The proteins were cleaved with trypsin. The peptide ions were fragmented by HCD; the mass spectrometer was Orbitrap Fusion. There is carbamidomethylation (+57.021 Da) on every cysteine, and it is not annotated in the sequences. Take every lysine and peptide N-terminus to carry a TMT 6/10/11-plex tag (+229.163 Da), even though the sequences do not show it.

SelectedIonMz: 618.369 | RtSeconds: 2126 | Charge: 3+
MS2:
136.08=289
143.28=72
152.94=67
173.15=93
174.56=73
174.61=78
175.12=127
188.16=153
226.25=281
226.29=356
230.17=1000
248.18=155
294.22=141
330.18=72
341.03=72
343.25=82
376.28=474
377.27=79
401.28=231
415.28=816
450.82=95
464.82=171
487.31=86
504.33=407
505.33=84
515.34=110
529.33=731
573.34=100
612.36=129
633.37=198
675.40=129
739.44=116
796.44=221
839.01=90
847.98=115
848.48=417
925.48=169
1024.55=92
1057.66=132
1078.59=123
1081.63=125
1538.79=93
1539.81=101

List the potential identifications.
KLEVEYEQK, almost certain, 99%

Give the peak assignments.
376.28 is y1; 504.33 is y2; 633.37 is y3; 796.44 is y4; 925.48 is y5; 1024.55 is y6; 294.22 is b1++; 415.28 is b3++; 464.82 is b4++; 1057.66 is b5; 529.33 is b5++; 675.40 is b7++; 487.31 is y2-NH3; 612.36 is precursor-H2O+++; 136.08 is imm(Y); 230.17 is whole tag

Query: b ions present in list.
b1, b3, b4, b5 and b7.